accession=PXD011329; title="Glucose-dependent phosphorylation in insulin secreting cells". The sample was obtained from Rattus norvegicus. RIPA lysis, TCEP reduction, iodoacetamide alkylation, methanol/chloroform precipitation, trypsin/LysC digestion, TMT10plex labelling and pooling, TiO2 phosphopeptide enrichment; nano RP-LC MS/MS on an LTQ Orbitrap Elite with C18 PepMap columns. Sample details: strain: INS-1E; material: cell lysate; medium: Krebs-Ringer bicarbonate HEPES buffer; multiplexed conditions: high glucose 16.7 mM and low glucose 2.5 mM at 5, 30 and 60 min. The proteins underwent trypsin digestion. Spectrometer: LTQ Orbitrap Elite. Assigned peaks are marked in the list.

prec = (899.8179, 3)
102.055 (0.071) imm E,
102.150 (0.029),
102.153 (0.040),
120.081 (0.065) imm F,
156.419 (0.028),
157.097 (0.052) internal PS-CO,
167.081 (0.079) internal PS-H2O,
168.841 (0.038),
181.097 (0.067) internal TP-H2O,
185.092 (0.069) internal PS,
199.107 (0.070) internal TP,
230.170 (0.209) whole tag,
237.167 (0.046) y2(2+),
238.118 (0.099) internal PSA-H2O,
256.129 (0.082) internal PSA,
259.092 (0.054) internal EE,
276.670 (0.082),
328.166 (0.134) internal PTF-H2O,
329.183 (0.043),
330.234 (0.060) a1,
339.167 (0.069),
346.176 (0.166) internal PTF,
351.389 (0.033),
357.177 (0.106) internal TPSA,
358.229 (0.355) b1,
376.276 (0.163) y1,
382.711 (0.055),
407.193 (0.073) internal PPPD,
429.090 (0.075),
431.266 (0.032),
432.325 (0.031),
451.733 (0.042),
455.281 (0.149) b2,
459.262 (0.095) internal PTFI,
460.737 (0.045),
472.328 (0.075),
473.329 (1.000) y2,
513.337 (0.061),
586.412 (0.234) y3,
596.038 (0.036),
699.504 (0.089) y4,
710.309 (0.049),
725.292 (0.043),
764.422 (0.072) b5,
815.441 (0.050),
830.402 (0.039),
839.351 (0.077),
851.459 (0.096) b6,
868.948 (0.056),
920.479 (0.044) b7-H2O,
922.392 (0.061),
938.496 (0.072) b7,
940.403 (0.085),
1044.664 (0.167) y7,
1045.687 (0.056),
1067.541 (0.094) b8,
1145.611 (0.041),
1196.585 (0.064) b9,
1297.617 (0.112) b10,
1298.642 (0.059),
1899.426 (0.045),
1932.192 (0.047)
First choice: (+229.16)-QPPPDSSEETPSATPTFIIPK(+229.16) (prob. 0.99)
Modifications: a TMT 6/10/11-plex tag on the N-terminus and a TMT 6/10/11-plex tag on K21
Mass error: +0.2 ppm
Order not shown by the fragments: P3-D5, P11-T14, P15-F17